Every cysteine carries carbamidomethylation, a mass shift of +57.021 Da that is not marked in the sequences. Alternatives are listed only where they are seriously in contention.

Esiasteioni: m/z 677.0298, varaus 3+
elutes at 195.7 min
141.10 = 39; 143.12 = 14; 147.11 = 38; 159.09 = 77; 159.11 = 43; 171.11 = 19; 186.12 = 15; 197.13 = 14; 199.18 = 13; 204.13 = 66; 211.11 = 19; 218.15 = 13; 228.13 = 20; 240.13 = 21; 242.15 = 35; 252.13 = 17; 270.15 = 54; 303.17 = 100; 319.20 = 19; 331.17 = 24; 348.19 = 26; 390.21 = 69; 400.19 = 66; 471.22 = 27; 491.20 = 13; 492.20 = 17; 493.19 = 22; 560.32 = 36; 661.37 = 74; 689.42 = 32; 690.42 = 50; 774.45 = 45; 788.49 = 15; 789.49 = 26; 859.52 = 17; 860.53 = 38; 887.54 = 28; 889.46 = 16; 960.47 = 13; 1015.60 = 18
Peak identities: int GL-CO (143.12), y1 (147.11), imm W (159.09), int GL (171.11), y2-H2O (186.12), y2 (204.13), a2 (242.15), b2-H2O (252.13), b2 (270.15), y3 (390.21), y5 (560.32), y6 (661.37), y7 (774.45), y8 (887.54), y9 (1015.60)
Proposed peptides: {"(+42.01)-VQWTAEEKQLITGLWGK": 0.98}
Molecular formula: C94H145N23O27
Monoisotopic mass: 2028.0680 Da
Matched intensity: 46%
Backbone bonds with an ion: 9 of 16
Observed mass: 2028.068 Da

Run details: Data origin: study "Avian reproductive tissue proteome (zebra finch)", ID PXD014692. The sample originates from Taeniopygia guttata. Sample details: run type: fraction series; extract: RIPA buffer protein extract, SDS-PAGE in-gel tryptic digest. Proteins were subjected to digestion with trypsin. The fragmentation method was HCD, and the measurements were made on Q Exactive.